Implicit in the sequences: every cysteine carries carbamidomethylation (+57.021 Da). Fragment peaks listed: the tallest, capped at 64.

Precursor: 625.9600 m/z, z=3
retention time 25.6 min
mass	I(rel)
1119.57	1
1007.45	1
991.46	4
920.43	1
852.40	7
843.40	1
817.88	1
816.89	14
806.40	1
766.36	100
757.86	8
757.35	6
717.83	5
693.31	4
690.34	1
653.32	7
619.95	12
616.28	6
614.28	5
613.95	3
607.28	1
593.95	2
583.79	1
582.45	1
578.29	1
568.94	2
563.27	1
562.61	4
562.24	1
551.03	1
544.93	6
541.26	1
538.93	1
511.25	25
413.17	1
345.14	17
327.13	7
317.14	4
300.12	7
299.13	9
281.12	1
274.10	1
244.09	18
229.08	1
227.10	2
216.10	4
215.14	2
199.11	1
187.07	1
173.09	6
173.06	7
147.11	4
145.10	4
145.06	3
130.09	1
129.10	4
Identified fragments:
147.11: y1+
562.24: y5+
690.34: y6+
920.43: y8+
991.46: y9+
1119.57: y10+
653.32: y12++
717.83: y13++
766.36: y14++
816.89: y15++
544.93: y15+++
852.40: y16++
173.06: b2+
244.09: b3+
345.14: b4+
129.10: y1-H2O+
130.09: y1-NH3+
757.35: y14-H2O++
757.86: y14-NH3++
843.40: y16-H2O++
327.13: b4-H2O+
145.06: a2+
216.10: a3+
317.14: a4+
619.95: p-H2O+++
145.10: int AT-CO
173.09: int AT
187.07: int DA
199.11: int TP
227.10: int PE
413.17: int PEGE
541.26: int PEGEK
Suggested sequence: GDATPEGEKATEKENGDK
ID confidence: 99%
Modifications: none | Molecular formula: C75H122N22O34 | Monoisotopic mass: 1874.8494 Da | Share of listed intensity explained: 75% | Backbone bonds with an ion: 11 of 17 | From protein: Hypoxia up-regulated protein 1 (HYOU1, Q9Y4L1) | Observed mass: 1874.858 Da

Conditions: Species of origin: Homo sapiens. Sample details: material: glioblastoma cell line cells. Fragment ions were generated by HCD.